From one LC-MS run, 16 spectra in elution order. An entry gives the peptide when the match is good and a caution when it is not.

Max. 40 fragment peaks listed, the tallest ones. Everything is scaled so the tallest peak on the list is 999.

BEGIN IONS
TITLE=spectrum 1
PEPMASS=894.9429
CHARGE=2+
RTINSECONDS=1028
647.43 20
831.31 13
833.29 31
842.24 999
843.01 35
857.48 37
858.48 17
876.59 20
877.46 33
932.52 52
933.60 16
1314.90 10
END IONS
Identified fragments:
857.48 y8
932.52 b8
858.48 y8 M+1
933.60 b8 M+1
Likeliest peptide: AAQYVRQ(+0.98)NPGEVC(+57.02)PAK 20% / AAQ(+0.98)YVRQNPGEVC(+57.02)PAK 20% / AAQYVRQN(+0.98)PGEVC(+57.02)PAK 10%
The peaks do not settle the modification site.

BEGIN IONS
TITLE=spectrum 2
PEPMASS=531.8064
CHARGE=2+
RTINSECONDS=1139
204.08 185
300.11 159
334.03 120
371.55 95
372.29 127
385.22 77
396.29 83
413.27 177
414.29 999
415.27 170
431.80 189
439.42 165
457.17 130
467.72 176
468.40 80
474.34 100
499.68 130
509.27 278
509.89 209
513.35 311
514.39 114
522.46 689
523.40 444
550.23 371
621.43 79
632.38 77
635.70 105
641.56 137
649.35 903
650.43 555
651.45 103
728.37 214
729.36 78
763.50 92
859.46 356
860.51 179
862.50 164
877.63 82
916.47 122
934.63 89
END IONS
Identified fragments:
204.08 y2 +GK
414.29 y4 +PI
513.35 y5 +V
650.43 y6 +H
763.50 y7 +I
877.63 y8 +N
439.42 y8 2+
934.63 y9 +G
467.72 y9 2+
300.11 b3 +(+57.02)-AGN
413.27 b4 +I
550.23 b5 +H
649.35 b6 +V
859.46 b8 +PI
916.47 b9 +G
396.29 y4-H2O
728.37 b7-H2O
385.22 a4
621.43 a6
522.46 p-H2O 2+
415.27 y4 M+1
514.39 y5 M+1
651.45 y6 M+1
Likeliest peptide: (+57.02)-AGNIHVPIGK 90%
Precursor error: +0.1 ppm
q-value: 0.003
Source protein: Large ribosomal subunit protein uL1 (rplA, Q06797)
Order taken from the database: P7-I8

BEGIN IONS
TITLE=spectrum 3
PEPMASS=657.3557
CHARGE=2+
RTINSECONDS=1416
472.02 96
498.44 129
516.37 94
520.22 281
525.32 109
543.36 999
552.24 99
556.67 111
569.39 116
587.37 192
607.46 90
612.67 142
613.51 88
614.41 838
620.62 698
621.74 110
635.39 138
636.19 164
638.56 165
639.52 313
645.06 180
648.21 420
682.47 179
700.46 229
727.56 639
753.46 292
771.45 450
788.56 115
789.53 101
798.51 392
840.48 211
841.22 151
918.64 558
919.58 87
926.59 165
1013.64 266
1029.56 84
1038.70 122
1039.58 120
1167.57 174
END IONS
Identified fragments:
543.36 y5
614.41 y6 +A
727.56 y7 +L
798.51 y8 +A
926.59 y9 +Q
1013.64 y10 +S
516.37 b6
587.37 b7 +A
700.46 b8 +L
771.45 b9 +A
1167.57 b13
525.32 y5-H2O
569.39 b7-H2O
682.47 b8-H2O
753.46 b9-H2O
840.48 a10
648.21 p-H2O 2+
Likeliest peptide: GGSVSQALAPEAVK 99%
Precursor error: -1.4 ppm
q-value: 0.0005
Source protein: Aspartate-semialdehyde dehydrogenase (asd, Q04797)
Order taken from the database: G1-V4, P10-V13

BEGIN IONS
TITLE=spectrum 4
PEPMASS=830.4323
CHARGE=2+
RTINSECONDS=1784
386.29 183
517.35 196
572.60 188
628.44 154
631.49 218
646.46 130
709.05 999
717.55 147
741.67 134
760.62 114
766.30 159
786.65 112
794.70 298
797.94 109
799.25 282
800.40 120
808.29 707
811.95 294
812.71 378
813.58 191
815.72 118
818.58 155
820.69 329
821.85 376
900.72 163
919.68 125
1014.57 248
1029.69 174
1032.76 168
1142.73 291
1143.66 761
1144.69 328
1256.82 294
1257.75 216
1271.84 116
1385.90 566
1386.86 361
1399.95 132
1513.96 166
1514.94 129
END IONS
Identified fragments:
517.35 y4
646.46 y5 +E
717.55 y6 +A
818.58 y7 +T
919.68 y8 +T
1032.76 y9 +L
709.05 y12 2+ +IRD
628.44 b5
741.67 b6 +L
1014.57 b9 +TTA
1143.66 b10 +E
572.60 b10 2+
1256.82 b11 +I
1385.90 b12 +E
1513.96 b13 +Q
386.29 y3-H2O
1399.95 y12-NH3
821.85 p-H2O 2+
1144.69 b10 M+1
1257.75 b11 M+1
1386.86 b12 M+1
1514.94 b13 M+1
Likeliest peptide: NEIRDLTTAEIEQK 99%
Precursor error: +1.5 ppm
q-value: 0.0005
Source protein: Large ribosomal subunit protein uL29 (rpmC, P12873)
Order taken from the database: N1-E2, I3-D5

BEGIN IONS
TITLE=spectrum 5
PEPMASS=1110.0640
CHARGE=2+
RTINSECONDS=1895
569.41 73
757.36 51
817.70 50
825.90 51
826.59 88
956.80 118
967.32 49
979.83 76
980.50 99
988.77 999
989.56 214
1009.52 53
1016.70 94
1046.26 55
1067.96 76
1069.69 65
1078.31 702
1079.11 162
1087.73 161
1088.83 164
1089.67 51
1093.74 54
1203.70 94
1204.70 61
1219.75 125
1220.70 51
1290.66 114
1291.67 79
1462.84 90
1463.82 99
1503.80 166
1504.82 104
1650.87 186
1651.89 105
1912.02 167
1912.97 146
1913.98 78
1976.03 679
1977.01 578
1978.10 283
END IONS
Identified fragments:
569.41 y5
1016.70 y9
1462.84 y13
757.36 b8
1203.70 b12
1290.66 b13 +S
1503.80 b15 +NV
1650.87 b16 +M(+15.99)
825.90 b16 2+
1976.03 b19 +PLD
988.77 b19 2+
1087.73 b11-NH3
1204.70 b12 M+1
1291.67 b13 M+1
1463.82 y13 M+1
1504.82 b15 M+1
1651.89 b16 M+1
1977.01 b19 M+1
Likeliest peptide: GGISNQEAPIHVSNVM(+15.99)PLDPK 80%

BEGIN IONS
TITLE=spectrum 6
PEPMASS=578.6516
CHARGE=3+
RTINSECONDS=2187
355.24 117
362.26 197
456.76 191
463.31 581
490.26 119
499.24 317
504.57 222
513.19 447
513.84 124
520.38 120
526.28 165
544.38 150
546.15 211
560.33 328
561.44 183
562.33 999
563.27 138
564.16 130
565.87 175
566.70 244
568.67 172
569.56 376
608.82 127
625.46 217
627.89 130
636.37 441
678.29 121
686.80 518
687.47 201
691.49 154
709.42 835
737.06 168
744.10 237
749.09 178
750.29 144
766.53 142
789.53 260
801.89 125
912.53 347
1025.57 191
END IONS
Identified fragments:
362.26 y3 +NTK
463.31 y4 +T
562.33 y5 +V
709.42 y6 +F
355.24 y6 2+
625.46 b5
912.53 b8 +GDD
456.76 b8 2+
1025.57 b9 +L
513.19 b9 2+
636.37 b11 2+ +FV
686.80 b12 2+ +T
744.10 b13 2+ +N
544.38 y5-H2O
504.57 b9-H2O 2+
563.27 y5 M+1
Likeliest peptide: (+57.02)-KVQLVGDDLFVTNTK 40% / KVQLVGDD(+57.02)LFVTNTK 10% / KVQLVGD(+57.02)DLFVTNTK 10% / K(+57.02)VQLVGDDLFVTNTK 5%
The peaks do not settle the modification site.

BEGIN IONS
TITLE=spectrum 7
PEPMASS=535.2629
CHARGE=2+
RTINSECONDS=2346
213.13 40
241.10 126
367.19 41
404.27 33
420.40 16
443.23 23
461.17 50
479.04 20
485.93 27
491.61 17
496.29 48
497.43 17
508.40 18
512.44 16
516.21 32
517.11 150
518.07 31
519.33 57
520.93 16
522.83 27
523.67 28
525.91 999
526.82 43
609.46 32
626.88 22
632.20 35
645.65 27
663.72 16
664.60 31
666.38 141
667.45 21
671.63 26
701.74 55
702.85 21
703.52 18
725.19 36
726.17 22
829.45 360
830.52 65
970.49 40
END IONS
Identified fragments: none
Likeliest peptide: unknown

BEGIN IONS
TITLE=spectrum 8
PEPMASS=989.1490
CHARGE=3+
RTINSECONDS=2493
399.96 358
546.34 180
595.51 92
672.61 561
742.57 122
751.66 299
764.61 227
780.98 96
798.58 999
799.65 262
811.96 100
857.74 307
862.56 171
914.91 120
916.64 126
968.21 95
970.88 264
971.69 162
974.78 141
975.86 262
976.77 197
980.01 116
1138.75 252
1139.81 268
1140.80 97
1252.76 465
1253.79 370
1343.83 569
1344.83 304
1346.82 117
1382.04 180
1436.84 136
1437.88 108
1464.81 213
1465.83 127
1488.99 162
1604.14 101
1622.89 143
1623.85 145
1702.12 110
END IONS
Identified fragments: none
Likeliest peptide: none found

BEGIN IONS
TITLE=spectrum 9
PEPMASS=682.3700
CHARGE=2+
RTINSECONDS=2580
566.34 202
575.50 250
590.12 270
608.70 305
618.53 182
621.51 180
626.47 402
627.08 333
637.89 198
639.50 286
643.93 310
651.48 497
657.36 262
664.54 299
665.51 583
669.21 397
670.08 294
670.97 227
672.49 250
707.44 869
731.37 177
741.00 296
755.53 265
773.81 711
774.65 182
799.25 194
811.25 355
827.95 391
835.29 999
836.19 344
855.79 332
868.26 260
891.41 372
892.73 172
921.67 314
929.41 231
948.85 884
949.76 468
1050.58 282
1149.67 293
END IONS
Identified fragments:
707.44 y6
921.67 y8 +TL
1050.58 y9 +E
1149.67 y10 +V
575.50 y10 2+
657.36 b6
639.50 b6-H2O
Likeliest peptide: TIVETLPNAMFK 60%

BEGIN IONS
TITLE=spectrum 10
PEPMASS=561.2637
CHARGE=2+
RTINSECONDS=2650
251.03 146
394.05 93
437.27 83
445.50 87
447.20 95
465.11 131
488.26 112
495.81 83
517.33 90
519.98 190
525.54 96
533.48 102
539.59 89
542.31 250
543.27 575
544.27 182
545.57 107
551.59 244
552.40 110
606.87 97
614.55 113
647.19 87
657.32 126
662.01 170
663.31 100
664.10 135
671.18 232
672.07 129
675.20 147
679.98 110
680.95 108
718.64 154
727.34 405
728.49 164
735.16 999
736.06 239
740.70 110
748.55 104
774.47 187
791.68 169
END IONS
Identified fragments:
394.05 y3 +DM(+15.99)L
465.11 y4 +A
675.20 y6 +PI
447.20 b4
657.32 b6 +PI
Likeliest peptide: VMTDPIADM(+15.99)L 60%

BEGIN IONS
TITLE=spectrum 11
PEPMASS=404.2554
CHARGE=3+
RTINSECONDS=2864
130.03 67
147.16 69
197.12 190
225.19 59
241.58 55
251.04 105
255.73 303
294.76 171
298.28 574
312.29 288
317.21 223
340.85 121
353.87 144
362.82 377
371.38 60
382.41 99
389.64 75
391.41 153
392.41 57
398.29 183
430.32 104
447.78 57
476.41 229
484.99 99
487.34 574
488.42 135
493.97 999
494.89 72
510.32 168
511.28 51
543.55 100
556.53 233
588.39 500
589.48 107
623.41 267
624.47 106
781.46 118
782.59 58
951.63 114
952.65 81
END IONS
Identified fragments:
147.16 y1 +K
317.21 y3 +GL
430.32 y4 +L
487.34 y5 +G
588.39 y6 +T
294.76 y6 2+
493.97 y9 2+ +REI
543.55 y10 2+ +V
225.19 b2 +(+26.02)-VV
510.32 b4 +RE
255.73 b4 2+
623.41 b5 +I
312.29 b5 2+
781.46 b7 +TG
391.41 b7 2+
447.78 b8 2+ +L
951.63 b9 +G
476.41 b9 2+
130.03 y1-NH3
484.99 y9-H2O 2+
353.87 b6-H2O 2+
382.41 b7-H2O 2+
197.12 a2
362.82 b6 2+ or y10 3+
398.29 p-H2O 3+
488.42 y5 M+1
511.28 b4 M+1
589.48 y6 M+1
624.47 b5 M+1
782.59 b7 M+1
952.65 b9 M+1
Likeliest peptide: (+26.02)-VVREITGLGLK 80%

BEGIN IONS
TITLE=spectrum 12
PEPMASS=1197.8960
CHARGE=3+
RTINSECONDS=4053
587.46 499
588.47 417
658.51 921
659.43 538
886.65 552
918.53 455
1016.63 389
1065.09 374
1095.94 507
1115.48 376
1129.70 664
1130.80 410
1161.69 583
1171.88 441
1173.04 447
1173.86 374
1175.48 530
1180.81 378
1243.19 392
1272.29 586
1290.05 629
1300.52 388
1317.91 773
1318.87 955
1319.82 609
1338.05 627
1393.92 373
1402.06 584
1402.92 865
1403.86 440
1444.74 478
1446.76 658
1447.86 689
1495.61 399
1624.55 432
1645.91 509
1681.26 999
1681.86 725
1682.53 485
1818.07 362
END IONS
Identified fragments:
587.46 y5
658.51 y6 +A
886.65 y8 +DI
1129.70 y10 +DQ
1317.91 y12 +ST
1446.76 y13 +E
1338.05 y24 2+
1444.74 y26 2+ +DV
918.53 b8
1645.91 b14
1818.07 b16 +TA
1290.05 b23 2+
1624.55 b29 2+
1681.26 b30 2+ +I
1130.80 y10 M+1
1447.86 y13 M+1
Likeliest peptide: M(+15.99)SDLLQDVNQQLDQ(+0.98)TANTLESTDQDIANQIRG 15% / M(+15.99)SDLLQDVNQQLDQTAN(+0.98)TLESTDQDIANQIRG 15% / M(+15.99)SDLLQDVNQQLDQTANTLESTDQ(+0.98)DIANQIRG 15% / M(+15.99)SDLLQDVN(+0.98)QQLDQTANTLESTDQDIANQIRG 10%
The peaks do not settle the modification site.

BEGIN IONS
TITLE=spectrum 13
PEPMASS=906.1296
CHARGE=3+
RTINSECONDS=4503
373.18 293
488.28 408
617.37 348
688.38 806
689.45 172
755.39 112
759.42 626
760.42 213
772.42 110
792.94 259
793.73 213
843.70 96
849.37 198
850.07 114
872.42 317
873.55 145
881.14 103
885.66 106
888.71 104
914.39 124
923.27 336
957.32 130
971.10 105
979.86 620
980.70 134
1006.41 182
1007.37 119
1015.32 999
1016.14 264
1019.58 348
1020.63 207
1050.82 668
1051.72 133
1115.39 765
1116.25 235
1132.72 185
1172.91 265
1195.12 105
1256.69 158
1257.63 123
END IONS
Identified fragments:
373.18 y3 +PEK
488.28 y4 +D
617.37 y5 +E
688.38 y6 +A
759.42 y7 +A
872.42 y8 +L
1019.58 y9 +F
1132.72 y10 +L
772.42 b8
1256.69 b13
792.94 b16 2+ +SQL
849.37 b17 2+ +L
923.27 b18 2+ +F
979.86 b19 2+ +L
1015.32 b20 2+ +A
1050.82 b21 2+ +A
1115.39 b22 2+ +E
1172.91 b23 2+ +D
755.39 b8-NH3
689.45 y6 M+1
760.42 y7 M+1
873.55 y8 M+1
1020.63 y9 M+1
1257.63 b13 M+1
Likeliest peptide: GSAIDDNVANSIVSQLLFLAAEDPEK 90%
Precursor error: +2.5 ppm
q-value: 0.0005
Source protein: ATP-dependent Clp protease proteolytic subunit (clpP, P80244)
Order taken from the database: G1-V8, A9-V13, S14-L16, P24-K26

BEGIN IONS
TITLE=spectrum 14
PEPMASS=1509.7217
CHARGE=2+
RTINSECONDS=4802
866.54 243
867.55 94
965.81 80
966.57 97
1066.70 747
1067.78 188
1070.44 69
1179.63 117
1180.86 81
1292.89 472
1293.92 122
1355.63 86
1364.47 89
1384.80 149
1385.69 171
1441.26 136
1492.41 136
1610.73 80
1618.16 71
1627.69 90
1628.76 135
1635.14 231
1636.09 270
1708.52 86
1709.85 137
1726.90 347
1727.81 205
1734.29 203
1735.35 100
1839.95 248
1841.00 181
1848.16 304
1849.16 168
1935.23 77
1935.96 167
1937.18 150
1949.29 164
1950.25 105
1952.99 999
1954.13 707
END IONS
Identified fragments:
866.54 y7
965.81 y8 +V
1066.70 y9 +T
1179.63 y10 +I
1292.89 y11 +L
1635.14 y14 +NEV
1734.29 y15 +V
1848.16 y16 +N
1949.29 y17 +T
1070.44 b9
1384.80 b12 +TNV
1627.69 b14 +NE
1726.90 b15 +V
1839.95 b16 +L
1952.99 b17 +I
1618.16 y14-NH3
1610.73 b14-NH3
1709.85 b15-NH3
1935.23 b17-H2O
1935.96 b17-NH3
867.55 y7 M+1
1067.78 y9 M+1
1293.92 y11 M+1
1636.09 y14 M+1
1727.81 b15 M+1
1735.35 y15 M+1
1841.00 b16 M+1
1849.16 y16 M+1
1950.25 y17 M+1
1954.13 b17 M+1
Likeliest peptide: (+57.02)-FNFSDDSAETNVNEVLITVYDALQEK 15% / FNFSDDSAE(+57.02)TNVNEVLITVYDALQEK 10% / FNFSD(+57.02)DSAETNVNEVLITVYDALQEK 5% / FNFSDD(+57.02)SAETNVNEVLITVYDALQEK 5%
The peaks do not settle the modification site.

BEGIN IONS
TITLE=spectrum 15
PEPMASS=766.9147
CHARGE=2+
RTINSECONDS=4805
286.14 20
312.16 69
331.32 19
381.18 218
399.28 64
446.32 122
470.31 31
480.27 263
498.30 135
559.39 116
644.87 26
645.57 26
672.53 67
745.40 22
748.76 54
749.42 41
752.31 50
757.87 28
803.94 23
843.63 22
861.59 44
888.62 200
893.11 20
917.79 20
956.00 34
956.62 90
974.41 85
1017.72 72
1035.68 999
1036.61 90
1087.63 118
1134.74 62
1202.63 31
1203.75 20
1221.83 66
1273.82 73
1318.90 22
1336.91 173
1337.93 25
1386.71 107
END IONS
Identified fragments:
331.32 y3 +ALK
446.32 y4 +D
559.39 y5 +L
672.53 y6 +I
888.62 y8 +DT
1035.68 y9 +F
1134.74 y10 +V
1221.83 y11 +S
1336.91 y12 +D
312.16 b3 +(+26.02)-AVD
399.28 b4 +S
498.30 b5 +V
645.57 b6 +F
861.59 b8 +DT
974.41 b9 +I
1087.63 b10 +L
1202.63 b11 +D
1273.82 b12 +A
1386.71 b13 +L
1017.72 y9-H2O
1318.90 y12-H2O
381.18 b4-H2O
480.27 b5-H2O
843.63 b8-H2O
956.62 b9-H2O
470.31 a5
1036.61 y9 M+1
1337.93 y12 M+1
Likeliest peptide: (+26.02)-AVDSVFDTILDALK 85%
Precursor error: +1.0 ppm
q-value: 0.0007
Source protein: DNA-binding protein HU 1 (hbs, P08821)
Order taken from the database: A1-V2, D7-T8

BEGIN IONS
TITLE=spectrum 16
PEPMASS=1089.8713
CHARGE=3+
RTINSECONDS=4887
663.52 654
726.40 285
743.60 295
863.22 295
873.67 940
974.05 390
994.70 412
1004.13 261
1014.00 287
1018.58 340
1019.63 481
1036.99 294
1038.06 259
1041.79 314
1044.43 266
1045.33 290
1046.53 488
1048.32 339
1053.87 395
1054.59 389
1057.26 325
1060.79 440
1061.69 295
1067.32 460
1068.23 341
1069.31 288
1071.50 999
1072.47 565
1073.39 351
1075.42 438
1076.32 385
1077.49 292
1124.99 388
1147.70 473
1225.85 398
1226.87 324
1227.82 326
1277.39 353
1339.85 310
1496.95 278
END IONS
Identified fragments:
1147.70 y10
1124.99 y21 2+
1019.63 b10
1060.79 b21 2+
1339.85 b26 2+
Likeliest peptide: SIMGLM(+15.99)SLAVSTGTEVTLIAQGEDEQEALEK via the M+1 peak 35%

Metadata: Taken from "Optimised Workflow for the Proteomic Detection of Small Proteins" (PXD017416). Sampled organism(s): Bacillus subtilis subsp. subtilis str. 168. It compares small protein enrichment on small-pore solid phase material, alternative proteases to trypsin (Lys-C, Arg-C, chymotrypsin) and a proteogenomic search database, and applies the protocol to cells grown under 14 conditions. Proteins were subjected to digestion with trypsin. Fragmentation type: CID. Fragment tolerance: 0.5 m/z.